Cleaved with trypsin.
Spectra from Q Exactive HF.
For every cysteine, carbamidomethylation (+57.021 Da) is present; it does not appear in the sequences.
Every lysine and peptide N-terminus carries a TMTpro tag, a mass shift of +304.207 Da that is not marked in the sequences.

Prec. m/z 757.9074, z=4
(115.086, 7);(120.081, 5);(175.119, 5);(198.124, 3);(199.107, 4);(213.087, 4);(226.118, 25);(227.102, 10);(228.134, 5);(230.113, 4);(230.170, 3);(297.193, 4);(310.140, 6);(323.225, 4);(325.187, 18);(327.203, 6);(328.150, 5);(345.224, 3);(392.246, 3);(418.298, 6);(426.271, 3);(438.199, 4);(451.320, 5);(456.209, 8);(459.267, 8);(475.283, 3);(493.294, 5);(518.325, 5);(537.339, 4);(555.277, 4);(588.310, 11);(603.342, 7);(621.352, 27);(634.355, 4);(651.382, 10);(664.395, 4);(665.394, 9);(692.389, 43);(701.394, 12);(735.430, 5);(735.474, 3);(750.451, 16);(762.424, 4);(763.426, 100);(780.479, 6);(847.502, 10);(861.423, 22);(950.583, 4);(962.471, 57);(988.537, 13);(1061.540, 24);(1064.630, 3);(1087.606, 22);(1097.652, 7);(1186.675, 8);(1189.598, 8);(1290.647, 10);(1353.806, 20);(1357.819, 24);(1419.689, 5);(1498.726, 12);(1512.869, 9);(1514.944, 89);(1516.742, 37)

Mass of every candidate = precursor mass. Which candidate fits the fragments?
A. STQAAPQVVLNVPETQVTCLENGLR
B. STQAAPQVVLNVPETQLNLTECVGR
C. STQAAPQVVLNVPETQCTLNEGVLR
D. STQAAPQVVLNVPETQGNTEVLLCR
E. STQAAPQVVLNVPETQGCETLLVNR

A, namely STQAAPQVVLNVPETQVTCLENGLR. The number of matched b and y ions is 21 for A, 15 for B, 15 for C, 15 for D and 15 for E.

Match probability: 99%
Peak identities: [(175.119, "y1"), (345.224, "y3"), (459.267, "y4"), (588.310, "y5"), (701.394, "y6"), (861.423, "y7"), (962.471, "y8"), (1061.540, "y9"), (1189.598, "y10"), (1290.647, "y11"), (1419.689, "y12"), (1516.742, "y13"), (392.246, "b1"), (493.294, "b2"), (621.352, "b3"), (692.389, "b4"), (763.426, "b5"), (988.537, "b7"), (1087.606, "b8"), (1186.675, "b9"), (1512.869, "b12"), (1498.726, "y13-H2O"), (475.283, "b2-H2O"), (603.342, "b3-H2O"), (664.395, "a4"), (735.430, "a5"), (198.124, "PQ-CO internal"), (199.107, "PE-CO internal"), (226.118, "PQ internal"), (227.102, "PE internal"), (228.134, "QV internal"), (230.113, "TQ internal"), (310.140, "PET-H2O internal"), (325.187, "PQV internal"), (327.203, "QVV internal"), (328.150, "PET internal"), (426.271, "VVLN internal"), (456.209, "PETQ internal"), (537.339, "PQVVL internal"), (555.277, "PETQV internal"), (651.382, "PQVVLN internal")]